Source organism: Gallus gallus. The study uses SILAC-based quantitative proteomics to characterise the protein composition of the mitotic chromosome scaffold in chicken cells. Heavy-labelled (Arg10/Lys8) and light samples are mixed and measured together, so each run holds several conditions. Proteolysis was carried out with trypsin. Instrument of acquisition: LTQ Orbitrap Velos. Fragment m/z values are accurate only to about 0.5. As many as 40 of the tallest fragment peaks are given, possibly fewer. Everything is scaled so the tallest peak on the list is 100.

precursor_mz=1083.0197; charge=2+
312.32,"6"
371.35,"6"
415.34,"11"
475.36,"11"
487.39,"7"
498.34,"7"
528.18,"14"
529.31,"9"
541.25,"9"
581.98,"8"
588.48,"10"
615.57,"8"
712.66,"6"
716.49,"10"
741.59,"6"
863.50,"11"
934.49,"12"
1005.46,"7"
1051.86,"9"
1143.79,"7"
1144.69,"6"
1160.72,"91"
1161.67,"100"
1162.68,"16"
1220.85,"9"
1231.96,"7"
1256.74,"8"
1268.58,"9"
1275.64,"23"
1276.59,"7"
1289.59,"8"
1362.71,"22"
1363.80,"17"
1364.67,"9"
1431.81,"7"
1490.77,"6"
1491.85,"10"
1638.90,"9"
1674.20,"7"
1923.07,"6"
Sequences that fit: {"DAVELFQSDPEAFQIYHR": 0.99}
Modifications: none | Chemical formula: C98H141N25O31 | Precursor mass error: +1.1 ppm | Share of listed intensity explained: 51% | Bonds covered: 12 of 17 | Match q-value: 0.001 | Protein match: F-box/WD repeat-containing protein 7 (LOC419074, A0A8V0XC90) | Residues: 24-41 | Taxon: Gallus gallus | Residues whose order the peaks leave open: D1-E4, P10-E11, H17-R18
Peak annotations: 1160.72 (y_9+); 1275.64 (y_10+); 1362.71 (y_11+); 1363.80 (y_11+ 13C); 528.18 (b_5+); 934.49 (y_7+); 863.50 (y_6+); 475.36 (y_3+); 415.34 (b_4+); 716.49 (y_5+); 588.48 (y_4+); 1276.59 (y_10+ 13C); 1431.81 (b_13-H2O+); 1143.79 (y_9-NH3+); 1005.46 (b_9+); 312.32 (y_2+); 1144.69 (y_9-NH3+ 13C); 1490.77 (y_12+)